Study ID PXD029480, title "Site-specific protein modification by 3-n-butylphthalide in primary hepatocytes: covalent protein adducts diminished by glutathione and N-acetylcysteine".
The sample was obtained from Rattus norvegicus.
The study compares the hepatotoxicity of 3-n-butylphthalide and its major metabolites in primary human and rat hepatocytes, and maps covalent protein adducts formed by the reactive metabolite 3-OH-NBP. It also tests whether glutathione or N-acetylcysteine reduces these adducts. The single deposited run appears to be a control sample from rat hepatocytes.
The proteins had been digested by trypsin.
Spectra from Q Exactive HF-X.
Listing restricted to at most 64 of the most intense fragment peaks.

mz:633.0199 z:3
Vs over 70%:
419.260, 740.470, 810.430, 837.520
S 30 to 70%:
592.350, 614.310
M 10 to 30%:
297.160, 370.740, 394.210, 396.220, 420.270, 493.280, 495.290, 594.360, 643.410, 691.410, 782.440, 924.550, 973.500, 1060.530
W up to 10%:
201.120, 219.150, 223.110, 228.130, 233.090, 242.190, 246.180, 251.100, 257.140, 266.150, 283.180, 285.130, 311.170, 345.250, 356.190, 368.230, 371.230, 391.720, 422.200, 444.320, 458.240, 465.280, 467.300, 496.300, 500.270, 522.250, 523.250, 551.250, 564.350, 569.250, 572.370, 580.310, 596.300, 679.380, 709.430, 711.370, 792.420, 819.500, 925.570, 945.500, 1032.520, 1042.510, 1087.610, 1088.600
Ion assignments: {"246.180": "y_2 +VK", "345.250": "y_3 +V", "444.320": "y_4 +V", "572.370": "y_5 +Q", "643.410": "y_6 +A", "740.470": "y_7 +P", "370.740": "y_7^2", "837.520": "y_8 +P", "419.260": "y_8^2", "924.550": "y_9 +S", "1087.610": "y_10 +Y", "242.190": "b_2 +KL", "371.230": "b_3 +E", "500.270": "b_4 +E", "614.310": "b_6 +GG", "711.370": "b_7 +P", "356.190": "b_7^2", "810.430": "b_8 +V", "973.500": "b_9 +Y", "1060.530": "b_10 +S", "596.300": "b_6-18", "792.420": "b_8-18", "1042.510": "b_10-18", "522.250": "b_10-17^2", "782.440": "a_8", "945.500": "a_9", "266.150": "internal PPA", "311.170": "internal GGPV", "394.210": "internal PPAQ", "493.280": "internal PPAQV", "495.290": "internal PAQVV", "594.360": "internal PAQVVV"}
Candidate sequences:
  KLEEGGPVYSPPAQVVVK: 99%
Error: +1.2 ppm
Matched intensity: 74%
From protein: Mitochondrial proton/calcium exchanger protein (Letm1, Q5XIN6)
Residues: 132-149
Taxon: Rattus norvegicus
Precursor neutral mass: 1896.038 Da